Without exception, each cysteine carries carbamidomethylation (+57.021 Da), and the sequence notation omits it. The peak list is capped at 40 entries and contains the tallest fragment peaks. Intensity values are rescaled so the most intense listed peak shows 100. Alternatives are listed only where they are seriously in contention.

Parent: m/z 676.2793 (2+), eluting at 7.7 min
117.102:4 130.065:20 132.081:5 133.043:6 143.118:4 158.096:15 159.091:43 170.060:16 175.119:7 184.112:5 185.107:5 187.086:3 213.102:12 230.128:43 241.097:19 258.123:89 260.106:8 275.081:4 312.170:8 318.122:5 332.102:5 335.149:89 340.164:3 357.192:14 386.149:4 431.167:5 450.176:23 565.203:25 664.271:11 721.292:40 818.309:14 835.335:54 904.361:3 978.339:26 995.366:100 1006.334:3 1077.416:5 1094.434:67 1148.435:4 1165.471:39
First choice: WAVCNGVDDCR
Chance of being right: 99%
Elemental formula: C54H82N18O19S2
Calculated monoisotopic mass: 1350.5445 Da
Error: -0.3 ppm
Bond coverage: 10 of 10
Measured neutral mass: 1350.544 Da
Residues the ladder does not order: none
Fragment assignments: 133.04 C(cam) immonium, 159.09 W immonium, 175.12 y1, 230.13 a2, 258.12 b2, 260.11 VC internal, 275.08 CN internal, 318.12 y2-NH3, 332.10 CNG internal, 335.15 y2, 357.19 b3, 431.17 VCNG internal, 450.18 y3, 565.20 y4, 664.27 y5, 721.29 y6, 818.31 y7-NH3, 835.34 y7, 978.34 y8-NH3, 995.37 y8, 1077.42 y9-NH3, 1094.43 y9, 1148.44 y10-NH3, 1165.47 y10

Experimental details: Proteins were digested with trypsin. Tandem mass spectra were obtained on Orbitrap Fusion Lumos.